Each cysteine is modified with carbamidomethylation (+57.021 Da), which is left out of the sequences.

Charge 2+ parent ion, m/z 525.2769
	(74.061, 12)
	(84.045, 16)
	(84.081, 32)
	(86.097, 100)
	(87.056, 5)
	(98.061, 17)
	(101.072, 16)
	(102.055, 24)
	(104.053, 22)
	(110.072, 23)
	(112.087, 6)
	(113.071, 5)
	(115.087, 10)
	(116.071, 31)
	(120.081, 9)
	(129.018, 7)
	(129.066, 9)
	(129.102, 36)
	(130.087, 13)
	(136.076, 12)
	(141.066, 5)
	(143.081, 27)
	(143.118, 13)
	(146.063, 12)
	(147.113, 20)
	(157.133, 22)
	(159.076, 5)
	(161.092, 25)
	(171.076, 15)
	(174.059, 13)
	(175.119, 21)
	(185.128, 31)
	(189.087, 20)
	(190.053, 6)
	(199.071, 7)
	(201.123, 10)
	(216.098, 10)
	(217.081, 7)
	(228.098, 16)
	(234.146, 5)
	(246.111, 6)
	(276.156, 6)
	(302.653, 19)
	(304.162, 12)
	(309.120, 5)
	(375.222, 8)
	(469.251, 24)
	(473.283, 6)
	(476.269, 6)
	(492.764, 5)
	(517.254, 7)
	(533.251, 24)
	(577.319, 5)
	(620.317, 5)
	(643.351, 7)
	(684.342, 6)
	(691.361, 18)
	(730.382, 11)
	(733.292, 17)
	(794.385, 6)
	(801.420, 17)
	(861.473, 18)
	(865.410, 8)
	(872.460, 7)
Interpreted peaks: Imm-L/I at 86.10, Imm-N at 87.06, Imm-M at 104.05, Imm-R-NH3 at 112.09, a2 at 157.13, y1 at 175.12, b2 at 185.13, int ASS-H2O at 228.10, int ASS at 246.11, y4 at 473.28, y5 at 620.32, y6-CH4SO at 643.35, y7-CH4SO at 730.38, y7 at 794.39, y8-CH4SO at 801.42, y8 at 865.41, y9-CH4SO at 872.46
Proposed peptides:
  IAASSM[+15.9949]ANLR | 80%
  GTSATVSGLEK | 10%
Precursor neutral mass: 1048.539 Da

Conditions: The sample under study is from Echinococcus multilocularis. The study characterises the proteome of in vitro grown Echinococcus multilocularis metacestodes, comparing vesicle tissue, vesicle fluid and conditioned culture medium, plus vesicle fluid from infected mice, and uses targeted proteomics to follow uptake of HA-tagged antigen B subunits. The sample: material: metacestode vesicle tissue; method: nanoLC C18, Q Exactive, data-dependent label-free. Digested with trypsin. Fragmentation method: HCD.